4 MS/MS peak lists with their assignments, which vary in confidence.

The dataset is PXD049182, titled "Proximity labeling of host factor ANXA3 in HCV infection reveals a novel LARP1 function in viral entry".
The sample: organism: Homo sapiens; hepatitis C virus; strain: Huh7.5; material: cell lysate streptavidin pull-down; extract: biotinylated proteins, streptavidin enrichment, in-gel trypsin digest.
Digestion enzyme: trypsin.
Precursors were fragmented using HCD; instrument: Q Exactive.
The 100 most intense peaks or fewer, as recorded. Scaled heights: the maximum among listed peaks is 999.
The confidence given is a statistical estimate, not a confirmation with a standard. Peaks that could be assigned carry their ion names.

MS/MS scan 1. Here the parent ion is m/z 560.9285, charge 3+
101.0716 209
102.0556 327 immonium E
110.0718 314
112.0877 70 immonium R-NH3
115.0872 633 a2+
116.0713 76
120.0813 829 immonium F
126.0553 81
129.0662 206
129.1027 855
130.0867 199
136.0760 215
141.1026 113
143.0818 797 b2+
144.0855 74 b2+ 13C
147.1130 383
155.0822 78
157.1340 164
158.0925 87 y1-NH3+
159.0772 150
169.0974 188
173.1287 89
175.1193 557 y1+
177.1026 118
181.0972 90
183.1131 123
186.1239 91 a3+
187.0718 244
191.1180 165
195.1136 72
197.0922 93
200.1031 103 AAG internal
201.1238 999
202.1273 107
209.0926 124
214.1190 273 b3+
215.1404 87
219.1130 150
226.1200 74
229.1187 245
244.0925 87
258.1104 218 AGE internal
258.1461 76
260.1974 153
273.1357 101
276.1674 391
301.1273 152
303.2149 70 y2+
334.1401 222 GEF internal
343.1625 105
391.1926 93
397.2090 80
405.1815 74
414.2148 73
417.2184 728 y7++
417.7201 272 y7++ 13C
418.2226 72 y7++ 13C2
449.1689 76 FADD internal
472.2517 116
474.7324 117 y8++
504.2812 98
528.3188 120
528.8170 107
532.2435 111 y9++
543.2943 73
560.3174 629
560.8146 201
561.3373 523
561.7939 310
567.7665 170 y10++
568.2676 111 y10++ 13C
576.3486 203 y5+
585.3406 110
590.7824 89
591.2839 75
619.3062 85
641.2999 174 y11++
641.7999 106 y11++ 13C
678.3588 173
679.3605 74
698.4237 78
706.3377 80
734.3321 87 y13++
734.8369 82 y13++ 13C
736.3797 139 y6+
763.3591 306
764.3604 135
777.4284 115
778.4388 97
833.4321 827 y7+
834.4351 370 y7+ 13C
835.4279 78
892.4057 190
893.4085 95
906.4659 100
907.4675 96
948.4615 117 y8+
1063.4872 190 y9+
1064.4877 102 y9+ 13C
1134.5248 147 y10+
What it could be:
1. AAAGEFADDPC(cam)SSVKR	99%

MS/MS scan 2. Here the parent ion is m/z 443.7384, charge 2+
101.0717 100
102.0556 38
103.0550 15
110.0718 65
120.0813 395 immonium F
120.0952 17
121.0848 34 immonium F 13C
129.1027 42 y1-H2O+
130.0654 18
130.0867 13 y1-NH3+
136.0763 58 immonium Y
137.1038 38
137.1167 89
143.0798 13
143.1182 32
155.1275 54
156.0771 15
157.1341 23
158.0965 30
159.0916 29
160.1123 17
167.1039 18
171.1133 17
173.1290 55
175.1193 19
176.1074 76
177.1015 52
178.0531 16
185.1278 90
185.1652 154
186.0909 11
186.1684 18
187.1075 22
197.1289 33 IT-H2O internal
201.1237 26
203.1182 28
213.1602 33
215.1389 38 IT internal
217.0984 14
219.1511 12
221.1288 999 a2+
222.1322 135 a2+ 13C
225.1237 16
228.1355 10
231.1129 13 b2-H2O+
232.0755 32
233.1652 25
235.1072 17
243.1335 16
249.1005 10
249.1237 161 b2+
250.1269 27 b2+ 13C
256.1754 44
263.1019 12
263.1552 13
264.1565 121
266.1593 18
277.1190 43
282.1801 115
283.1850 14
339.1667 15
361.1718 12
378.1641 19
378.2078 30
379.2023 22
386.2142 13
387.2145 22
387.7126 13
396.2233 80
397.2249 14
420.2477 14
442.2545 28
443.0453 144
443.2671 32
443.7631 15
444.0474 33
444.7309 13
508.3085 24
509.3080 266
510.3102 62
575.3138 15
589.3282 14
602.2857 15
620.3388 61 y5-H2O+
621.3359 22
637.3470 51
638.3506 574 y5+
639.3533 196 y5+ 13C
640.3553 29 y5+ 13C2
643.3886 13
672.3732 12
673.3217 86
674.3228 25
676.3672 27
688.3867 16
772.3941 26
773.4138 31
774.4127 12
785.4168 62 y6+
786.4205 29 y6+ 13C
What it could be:
1. TFITYNK	45%
2. something unlisted	55%

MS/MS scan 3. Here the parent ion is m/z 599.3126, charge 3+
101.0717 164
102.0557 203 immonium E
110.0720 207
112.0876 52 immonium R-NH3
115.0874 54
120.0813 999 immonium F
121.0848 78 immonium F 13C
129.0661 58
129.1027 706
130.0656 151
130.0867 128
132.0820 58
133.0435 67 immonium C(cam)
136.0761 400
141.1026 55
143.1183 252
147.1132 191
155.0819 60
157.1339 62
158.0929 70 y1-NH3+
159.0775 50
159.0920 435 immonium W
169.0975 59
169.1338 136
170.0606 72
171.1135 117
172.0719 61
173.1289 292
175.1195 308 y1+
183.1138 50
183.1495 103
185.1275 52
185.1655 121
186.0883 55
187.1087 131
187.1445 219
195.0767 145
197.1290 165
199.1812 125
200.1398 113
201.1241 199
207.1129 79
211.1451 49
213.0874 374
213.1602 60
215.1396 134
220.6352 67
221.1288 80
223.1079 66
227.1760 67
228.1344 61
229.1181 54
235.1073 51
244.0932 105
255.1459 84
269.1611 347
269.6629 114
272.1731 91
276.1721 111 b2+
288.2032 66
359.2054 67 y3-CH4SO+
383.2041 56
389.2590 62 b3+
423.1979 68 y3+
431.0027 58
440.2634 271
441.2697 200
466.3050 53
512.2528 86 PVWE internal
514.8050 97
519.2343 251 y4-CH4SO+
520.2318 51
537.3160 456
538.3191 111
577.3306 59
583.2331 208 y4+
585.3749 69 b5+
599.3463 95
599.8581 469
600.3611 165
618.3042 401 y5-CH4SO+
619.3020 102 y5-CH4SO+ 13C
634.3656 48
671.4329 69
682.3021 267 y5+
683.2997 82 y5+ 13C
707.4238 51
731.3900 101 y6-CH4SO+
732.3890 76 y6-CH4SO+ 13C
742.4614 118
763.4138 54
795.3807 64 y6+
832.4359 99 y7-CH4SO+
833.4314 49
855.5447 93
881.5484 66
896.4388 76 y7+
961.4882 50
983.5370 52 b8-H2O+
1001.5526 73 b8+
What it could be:
1. FKLPVWETIVC(cam)TM(ox)R	99%

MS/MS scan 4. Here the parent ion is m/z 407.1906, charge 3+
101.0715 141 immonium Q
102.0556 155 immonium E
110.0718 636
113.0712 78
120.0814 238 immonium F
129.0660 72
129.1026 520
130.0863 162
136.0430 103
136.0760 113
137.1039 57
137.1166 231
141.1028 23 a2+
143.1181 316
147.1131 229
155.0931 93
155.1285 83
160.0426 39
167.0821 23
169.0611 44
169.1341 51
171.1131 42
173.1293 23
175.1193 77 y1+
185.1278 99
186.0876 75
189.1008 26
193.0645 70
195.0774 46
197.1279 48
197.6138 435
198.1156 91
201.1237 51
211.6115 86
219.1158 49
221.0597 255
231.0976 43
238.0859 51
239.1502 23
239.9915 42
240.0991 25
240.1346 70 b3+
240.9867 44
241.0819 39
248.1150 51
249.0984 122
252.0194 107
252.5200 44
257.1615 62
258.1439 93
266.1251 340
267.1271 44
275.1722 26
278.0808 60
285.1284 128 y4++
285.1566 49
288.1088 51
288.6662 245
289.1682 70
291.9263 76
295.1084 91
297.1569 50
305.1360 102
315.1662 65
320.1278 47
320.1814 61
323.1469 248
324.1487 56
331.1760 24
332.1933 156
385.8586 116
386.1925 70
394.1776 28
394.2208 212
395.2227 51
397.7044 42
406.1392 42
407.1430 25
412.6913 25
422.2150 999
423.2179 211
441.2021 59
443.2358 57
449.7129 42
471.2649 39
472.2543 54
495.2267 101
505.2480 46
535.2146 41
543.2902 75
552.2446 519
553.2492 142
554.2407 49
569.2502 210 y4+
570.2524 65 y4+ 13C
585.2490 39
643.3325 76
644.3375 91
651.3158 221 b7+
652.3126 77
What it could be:
1. APAEPQGC(cam)SFR	55%
2. something unlisted	45%